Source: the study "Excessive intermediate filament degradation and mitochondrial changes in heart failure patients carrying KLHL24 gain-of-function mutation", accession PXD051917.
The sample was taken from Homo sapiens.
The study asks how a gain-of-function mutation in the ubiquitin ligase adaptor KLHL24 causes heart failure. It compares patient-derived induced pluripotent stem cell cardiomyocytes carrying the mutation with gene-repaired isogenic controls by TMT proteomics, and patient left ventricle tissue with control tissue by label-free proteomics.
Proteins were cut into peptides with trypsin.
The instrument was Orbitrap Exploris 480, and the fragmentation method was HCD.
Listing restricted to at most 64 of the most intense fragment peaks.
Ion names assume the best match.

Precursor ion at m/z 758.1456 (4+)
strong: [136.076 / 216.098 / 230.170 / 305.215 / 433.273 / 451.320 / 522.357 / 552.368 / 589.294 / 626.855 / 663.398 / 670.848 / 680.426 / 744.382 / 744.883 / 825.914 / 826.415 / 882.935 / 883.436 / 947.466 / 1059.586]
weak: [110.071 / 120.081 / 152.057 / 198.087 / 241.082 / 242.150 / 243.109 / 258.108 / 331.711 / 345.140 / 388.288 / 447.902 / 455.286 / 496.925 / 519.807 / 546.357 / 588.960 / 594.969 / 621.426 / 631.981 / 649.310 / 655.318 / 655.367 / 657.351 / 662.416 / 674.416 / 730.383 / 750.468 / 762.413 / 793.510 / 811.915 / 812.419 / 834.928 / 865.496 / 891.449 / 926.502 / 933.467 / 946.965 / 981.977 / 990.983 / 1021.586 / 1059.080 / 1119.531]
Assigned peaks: 110.071: immonium H, 120.081: immonium F, 136.076: immonium Y, 198.087: int. QS-H2O, 216.098: int. QS, 242.150: int. LQ, 243.109: int. NQ, 258.108: int. QE, 305.215: intact tag, 331.711: y3-H2O++, 345.140: int. SQE, 433.273: b1, 451.320: y1, 546.357: b2, 552.368: y2, 588.960: b11+++, 589.294: b11+++ M+1, 662.416: y3-H2O, 663.398: y3-NH3, 670.848: b8++, 674.416: b3, 680.426: y3, 744.382: b9++, 744.883: b9++ M+1, 793.510: y4, 825.914: b10++, 826.415: b10++ M+1, 882.935: b11++, 883.436: b11++ M+1, 926.502: b5, 946.965: b12++, 947.466: b12++ M+1
Sequence: [+304.2071]-QLQHDREEFYNQSQELQTK[+304.2071]
Reliability: confident, 99%
Modified residues: a TMTpro tag on the N-terminus and a TMTpro tag on K19; Chemical formula: C119[13C]14H207N33[15N]4O43; Calculated monoisotopic mass: 3028.5500 Da; Intensity explained: 68%; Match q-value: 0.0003; Source protein: Hamartin (TSC1, Q92574); Neutral mass: 3028.553 Da
Likely also present: [+304.2071]-K[+304.2071]GDEVDGVDEVAK[+304.2071], 3+, precursor 758.43. Ions: 522.357: y2, 621.426: y3, 750.468: y4, 865.496: y5, 1021.586: y7